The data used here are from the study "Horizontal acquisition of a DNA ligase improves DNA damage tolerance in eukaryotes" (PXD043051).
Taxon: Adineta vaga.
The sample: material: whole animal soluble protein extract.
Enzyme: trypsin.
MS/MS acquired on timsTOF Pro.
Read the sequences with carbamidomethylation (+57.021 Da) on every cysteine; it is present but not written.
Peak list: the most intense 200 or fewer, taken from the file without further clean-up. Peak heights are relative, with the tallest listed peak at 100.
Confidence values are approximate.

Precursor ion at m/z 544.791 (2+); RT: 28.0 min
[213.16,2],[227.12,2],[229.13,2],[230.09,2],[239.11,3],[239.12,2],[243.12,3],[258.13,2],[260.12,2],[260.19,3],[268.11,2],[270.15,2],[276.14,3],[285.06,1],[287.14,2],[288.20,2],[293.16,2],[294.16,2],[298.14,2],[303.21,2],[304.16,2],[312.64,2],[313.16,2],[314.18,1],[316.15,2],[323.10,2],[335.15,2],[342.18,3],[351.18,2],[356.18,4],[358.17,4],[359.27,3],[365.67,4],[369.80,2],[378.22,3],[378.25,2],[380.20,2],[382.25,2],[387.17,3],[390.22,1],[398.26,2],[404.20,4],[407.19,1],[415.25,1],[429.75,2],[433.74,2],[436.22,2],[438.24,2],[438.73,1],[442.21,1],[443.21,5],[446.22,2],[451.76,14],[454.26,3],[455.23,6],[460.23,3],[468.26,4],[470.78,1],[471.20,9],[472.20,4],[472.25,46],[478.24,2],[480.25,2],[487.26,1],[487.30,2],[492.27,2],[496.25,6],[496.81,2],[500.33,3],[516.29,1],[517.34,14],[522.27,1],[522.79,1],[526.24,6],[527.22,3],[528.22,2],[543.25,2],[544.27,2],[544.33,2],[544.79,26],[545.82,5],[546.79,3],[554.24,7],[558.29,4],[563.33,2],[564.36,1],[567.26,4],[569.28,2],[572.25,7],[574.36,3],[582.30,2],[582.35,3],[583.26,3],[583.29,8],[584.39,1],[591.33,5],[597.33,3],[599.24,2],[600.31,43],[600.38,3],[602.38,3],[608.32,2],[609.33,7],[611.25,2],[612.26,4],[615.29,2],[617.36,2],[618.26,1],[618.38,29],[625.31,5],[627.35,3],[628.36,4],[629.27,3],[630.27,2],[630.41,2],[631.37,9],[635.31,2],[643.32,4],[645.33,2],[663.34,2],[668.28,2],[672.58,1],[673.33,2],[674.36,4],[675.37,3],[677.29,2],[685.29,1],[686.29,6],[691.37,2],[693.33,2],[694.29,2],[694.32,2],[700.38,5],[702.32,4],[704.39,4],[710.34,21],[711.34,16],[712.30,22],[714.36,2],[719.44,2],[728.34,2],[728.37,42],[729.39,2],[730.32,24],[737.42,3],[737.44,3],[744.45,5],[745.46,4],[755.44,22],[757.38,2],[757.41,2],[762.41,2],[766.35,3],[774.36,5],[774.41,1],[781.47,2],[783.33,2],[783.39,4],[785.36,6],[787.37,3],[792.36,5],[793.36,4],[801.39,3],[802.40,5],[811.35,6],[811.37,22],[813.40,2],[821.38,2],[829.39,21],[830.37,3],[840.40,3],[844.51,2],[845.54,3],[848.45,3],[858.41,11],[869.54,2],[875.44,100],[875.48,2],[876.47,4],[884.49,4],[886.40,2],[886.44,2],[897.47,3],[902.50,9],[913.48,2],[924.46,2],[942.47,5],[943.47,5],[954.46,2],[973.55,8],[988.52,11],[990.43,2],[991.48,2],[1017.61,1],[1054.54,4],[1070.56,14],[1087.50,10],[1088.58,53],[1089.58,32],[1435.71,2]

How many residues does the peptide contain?
Residue count: 10.

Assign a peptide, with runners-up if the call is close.
DAFHTGTVLK, probability 0.99

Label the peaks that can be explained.
y2 260.19
y3 359.27
y5 517.34
y6 618.38
y7 755.44
y7^2 378.22
y8 902.50
y8^2 451.76
y9 973.55
b4 471.20
b5 572.25
b6 629.27
b7 730.32
b7^2 365.67
b8 829.39
b9 942.47
y6-H2O 600.38
y8-H2O 884.49
b5-H2O 554.24
b6-H2O 611.25
b7-H2O 712.30
b8-H2O 811.37
b9-H2O 924.46
a4 443.21
a7 702.32
a8 801.39
parent^2 544.79
parent 1088.58
int(TGT) 260.12
b4+i 472.20
b6+i 630.27
b9+i 943.47
parent+i 1089.58
Probable co-eluting peptide: VIFQQPAER, charge 2, m/z 544.30; its peaks: b2 213.16, y4 472.25, y5 600.31, y6 728.37, y7 875.44, b8 913.48, y8 988.52